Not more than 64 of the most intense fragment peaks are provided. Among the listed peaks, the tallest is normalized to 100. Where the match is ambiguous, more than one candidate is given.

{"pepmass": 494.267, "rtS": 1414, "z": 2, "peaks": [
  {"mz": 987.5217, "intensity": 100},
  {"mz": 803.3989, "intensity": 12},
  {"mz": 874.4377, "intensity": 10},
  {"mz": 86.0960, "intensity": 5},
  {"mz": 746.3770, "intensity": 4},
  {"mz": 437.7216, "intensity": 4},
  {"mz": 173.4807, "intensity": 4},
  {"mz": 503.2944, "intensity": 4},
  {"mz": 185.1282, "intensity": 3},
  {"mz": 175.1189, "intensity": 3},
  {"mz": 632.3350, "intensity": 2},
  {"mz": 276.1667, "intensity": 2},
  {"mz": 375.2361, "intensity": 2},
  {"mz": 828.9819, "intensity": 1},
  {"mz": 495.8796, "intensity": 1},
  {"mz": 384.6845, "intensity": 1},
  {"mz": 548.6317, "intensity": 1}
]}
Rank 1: LAGNEQVTR (confidence 0.99)
Molecular formula: C40H70N14O15
Calculated mass: 986.5145 Da
Share of listed intensity explained: 95%
Protein: Ribosomal RNA processing protein 1 homolog A (RRP1, P56182)
Organism: Homo sapiens
Order not shown by the fragments: none
Explained peaks: 86.0960: imm(L/I) | 175.1189: y1 | 185.1282: b2 | 276.1667: y2 | 375.2361: y3 | 437.7216: y8²⁺ | 503.2944: y4 | 632.3350: y5 | 746.3770: y6 | 803.3989: y7 | 874.4377: y8 | 987.5217: precursor

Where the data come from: The biological material was derived from Homo sapiens. Sample conditions: run type: fraction series; strain: SK-N-MC expressing HLA-A*02:01; material: cells; health: Ewing sarcoma; treatment: untreated; extract: HLA class I peptides (bb7.2 immunoprecipitation); fraction: 6. The peptides under study were measured in the absence of a protease digestion step. Analysis was carried out on Orbitrap Fusion.